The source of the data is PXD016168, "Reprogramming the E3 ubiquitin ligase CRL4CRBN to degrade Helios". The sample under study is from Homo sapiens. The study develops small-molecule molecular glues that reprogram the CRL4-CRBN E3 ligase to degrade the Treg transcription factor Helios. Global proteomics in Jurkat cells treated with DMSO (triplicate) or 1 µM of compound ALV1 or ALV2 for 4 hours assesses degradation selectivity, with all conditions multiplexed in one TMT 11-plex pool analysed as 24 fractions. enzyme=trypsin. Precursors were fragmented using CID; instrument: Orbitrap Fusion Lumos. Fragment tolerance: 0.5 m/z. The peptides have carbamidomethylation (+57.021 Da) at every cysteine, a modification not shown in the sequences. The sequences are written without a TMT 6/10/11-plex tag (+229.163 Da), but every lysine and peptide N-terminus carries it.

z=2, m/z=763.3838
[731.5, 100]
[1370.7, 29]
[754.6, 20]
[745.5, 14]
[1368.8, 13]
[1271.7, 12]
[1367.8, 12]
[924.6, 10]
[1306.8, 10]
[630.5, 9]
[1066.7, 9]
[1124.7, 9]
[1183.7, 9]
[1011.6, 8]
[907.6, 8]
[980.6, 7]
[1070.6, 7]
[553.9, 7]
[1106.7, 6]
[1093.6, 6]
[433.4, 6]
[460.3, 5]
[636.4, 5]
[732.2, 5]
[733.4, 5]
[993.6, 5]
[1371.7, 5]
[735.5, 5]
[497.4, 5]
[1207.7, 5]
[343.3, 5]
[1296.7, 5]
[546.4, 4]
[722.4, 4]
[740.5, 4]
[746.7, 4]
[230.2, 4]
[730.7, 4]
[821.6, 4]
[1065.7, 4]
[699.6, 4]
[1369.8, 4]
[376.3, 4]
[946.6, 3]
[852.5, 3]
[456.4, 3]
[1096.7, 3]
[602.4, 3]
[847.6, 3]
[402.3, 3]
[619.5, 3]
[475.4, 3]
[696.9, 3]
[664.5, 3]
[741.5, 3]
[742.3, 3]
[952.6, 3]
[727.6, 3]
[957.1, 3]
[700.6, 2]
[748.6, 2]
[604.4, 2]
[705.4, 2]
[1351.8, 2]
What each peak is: 402.3: y3+ | 1066.7: y9+ | 460.3: b2+ | 630.5: b4+ | 924.6: b6+ | 1011.6: b7+ | 1124.7: b8+ | 1271.7: b9+ | 1370.7: b10+ | 497.4: y4-H2O+ | 993.6: b7-H2O+ | 1106.7: b8-H2O+ | 1096.7: a8+ | 754.6: prec-H2O++ | 1371.7: b10+ 13C
First choice: ETGLMYSIM(+15.99)VH
Estimated confidence: 0.99
Runners-up: n/a
Mods: oxidation on M9; Calculated monoisotopic mass: 1524.7519 Da; Error: +0.7 ppm; Explained intensity: 30%; Cleavages seen: 7 of 10; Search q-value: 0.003; Protein's organism: Homo sapiens; Measured neutral mass: 1524.753 Da; Specificity: one end was not made by the enzyme; Residues the ladder does not order: E1-T2, G3-L4, M5-Y6